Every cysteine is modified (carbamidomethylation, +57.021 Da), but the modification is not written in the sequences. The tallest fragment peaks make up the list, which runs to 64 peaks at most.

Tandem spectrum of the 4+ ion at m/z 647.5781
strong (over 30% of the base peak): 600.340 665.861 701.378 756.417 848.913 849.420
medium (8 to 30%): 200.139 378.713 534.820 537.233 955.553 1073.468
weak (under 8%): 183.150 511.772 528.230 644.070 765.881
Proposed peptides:
1) DKTHGDFASNIAMMLAKPAGMKPR [very likely, 90%]
PTMs: none | Monoisotopic mass: 2586.2869 Da | Precursor mass error: -1.4 ppm | Matched intensity: 77% | Source protein: Arginine--tRNA ligase (argS, Q88CU1) | Residues: 37-60 | Order taken from the database: D1-N10, A16-K17, P18-R24
Assignments: 756.417 -> y7, 701.378 -> y13(2+), 665.861 -> y12(2+), 600.340 -> y11(2+), 1073.468 -> b10, 537.233 -> b10(2+), 200.139 -> AK internal, 534.820 -> y10(2+), 378.713 -> y7(2+), 955.553 -> y9, 528.230 -> b10-H2O(2+)

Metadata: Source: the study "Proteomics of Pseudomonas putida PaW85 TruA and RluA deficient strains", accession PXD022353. organism=Pseudomonas putida KT2440. Experimental condition: strain: PaW85 (KT2440 isogenic); material: whole cells; genotype: rluA deletion; medium: M9 glucose + casamino acids; time: mid-log phase. Protease for the digest: trypsin. Instrument of acquisition: LTQ Orbitrap XL.